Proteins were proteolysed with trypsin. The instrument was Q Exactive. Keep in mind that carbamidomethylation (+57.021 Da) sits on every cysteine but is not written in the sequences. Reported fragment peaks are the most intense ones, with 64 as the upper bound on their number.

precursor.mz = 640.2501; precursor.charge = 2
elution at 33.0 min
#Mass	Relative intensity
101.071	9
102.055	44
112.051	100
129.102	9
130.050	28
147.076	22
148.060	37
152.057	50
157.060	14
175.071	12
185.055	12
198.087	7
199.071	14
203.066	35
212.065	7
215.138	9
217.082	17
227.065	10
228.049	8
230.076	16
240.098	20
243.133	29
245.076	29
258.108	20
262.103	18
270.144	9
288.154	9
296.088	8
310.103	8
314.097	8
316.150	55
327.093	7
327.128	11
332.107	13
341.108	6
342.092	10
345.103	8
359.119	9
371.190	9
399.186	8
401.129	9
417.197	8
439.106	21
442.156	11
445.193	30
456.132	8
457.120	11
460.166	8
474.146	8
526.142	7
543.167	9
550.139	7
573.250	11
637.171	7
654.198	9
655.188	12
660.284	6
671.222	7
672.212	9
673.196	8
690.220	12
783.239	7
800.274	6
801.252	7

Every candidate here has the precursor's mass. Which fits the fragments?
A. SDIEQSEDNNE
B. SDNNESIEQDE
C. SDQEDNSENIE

A, that is, SDIEQSEDNNE.

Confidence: firm, 99%
Peaks accounted for: b3 (316.150), imm. E (102.055), y1 (148.060), b2 (203.066), b4 (445.193), y2-NH3 (245.076), y1-H2O (130.050), y2 (262.103), internal SED (332.107), y6-NH3 (690.220), a2 (175.071), b2-H2O (185.055), b5 (573.250), imm. Q (101.071), internal IEQ (371.190), y3-NH3 (359.119), a3 (288.154), internal QSED (460.166), internal SED-H2O (314.097), a4 (417.197), y4-NH3 (474.146), b6 (660.284)